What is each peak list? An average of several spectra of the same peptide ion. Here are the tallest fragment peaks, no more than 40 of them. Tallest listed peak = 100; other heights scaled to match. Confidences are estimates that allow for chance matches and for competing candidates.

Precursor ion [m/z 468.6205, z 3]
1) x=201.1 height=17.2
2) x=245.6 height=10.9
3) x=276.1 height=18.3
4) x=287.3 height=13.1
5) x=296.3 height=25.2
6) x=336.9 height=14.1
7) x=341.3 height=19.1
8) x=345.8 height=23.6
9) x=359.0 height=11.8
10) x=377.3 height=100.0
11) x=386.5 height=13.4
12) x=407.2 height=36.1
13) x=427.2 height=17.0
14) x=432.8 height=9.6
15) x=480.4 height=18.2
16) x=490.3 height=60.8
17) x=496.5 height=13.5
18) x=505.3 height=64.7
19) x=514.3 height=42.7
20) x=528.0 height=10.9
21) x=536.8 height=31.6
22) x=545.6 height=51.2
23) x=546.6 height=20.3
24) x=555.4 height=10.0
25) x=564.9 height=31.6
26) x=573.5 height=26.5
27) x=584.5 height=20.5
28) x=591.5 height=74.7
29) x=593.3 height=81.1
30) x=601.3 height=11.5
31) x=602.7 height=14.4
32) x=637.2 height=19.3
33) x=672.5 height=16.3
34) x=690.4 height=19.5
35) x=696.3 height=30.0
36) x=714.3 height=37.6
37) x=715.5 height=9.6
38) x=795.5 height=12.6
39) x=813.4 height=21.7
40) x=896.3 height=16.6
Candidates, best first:
* LSILTSVVTLTTR (99%)
Formula: C62H114N16O20
Theoretical neutral mass: 1402.8395 Da
Organism: Schizosaccharomyces pombe
Peak labels: b2 (201.1); y4^2+ (245.6); y2 (276.1); y5^2+ or b3-H2O (296.3); y6^2+ (345.8); y3 (377.3); b8^2+ (407.2); b4 (427.2); y9-H2O^2+ (480.4); y4 (490.3); b10-H2O^2+ (505.3); b10^2+ (514.3); y10^2+ (545.6); b11^2+ (564.9); y5 (591.5); y11^2+ (602.7); y6 (690.4); b7 (714.3); b8-H2O (795.5); b8 (813.4)

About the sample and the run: Species: Schizosaccharomyces pombe. Fragment ions were generated by CID. Fragments were measured at unit resolution, so match them within 0.5 m/z.